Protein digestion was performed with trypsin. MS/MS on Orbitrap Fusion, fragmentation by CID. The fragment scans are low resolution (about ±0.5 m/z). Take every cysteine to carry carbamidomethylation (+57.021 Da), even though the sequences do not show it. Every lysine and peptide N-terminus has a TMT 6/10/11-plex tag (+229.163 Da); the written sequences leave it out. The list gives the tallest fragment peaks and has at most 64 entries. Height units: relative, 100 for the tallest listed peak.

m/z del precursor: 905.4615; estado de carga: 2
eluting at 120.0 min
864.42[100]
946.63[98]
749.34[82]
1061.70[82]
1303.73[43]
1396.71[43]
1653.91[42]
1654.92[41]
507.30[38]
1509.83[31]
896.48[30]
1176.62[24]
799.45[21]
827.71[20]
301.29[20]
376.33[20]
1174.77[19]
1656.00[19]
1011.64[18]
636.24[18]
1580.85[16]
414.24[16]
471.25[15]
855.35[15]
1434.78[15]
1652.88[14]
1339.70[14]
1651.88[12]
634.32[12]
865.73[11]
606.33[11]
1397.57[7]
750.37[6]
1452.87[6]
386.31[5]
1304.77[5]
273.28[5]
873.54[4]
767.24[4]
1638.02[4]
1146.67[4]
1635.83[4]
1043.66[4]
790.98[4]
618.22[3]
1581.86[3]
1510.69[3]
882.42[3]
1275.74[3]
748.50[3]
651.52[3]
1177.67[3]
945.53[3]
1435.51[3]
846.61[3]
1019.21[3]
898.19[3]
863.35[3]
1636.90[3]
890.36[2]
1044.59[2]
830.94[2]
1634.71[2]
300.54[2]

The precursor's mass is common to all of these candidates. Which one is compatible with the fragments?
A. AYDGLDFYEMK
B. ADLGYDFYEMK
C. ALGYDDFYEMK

Candidate C. Matched b and y ions per candidate: 14 for A, 14 for B and 20 for C.

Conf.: confident
Peak labels:
y1: 376.33
y2: 507.30
y3: 636.24
y4: 799.45
y5: 946.63
y6: 1061.70
y7: 1176.62
y8: 1339.70
y9: 1396.71
y10: 1509.83
b1: 301.29
b2: 414.24
b3: 471.25
b4: 634.32
b5: 749.34
b6: 864.42
b7: 1011.64
b8: 1174.77
b9: 1303.73
b10: 1434.78
y6-H2O: 1043.66
b6-H2O: 846.61
a1: 273.28
a2: 386.31
a4: 606.33
a8: 1146.67
a9: 1275.74
p-H2O(2+): 896.48
b5 13C: 750.37
y7 13C: 1177.67
b9 13C: 1304.77
y9 13C: 1397.57
y10 13C: 1510.69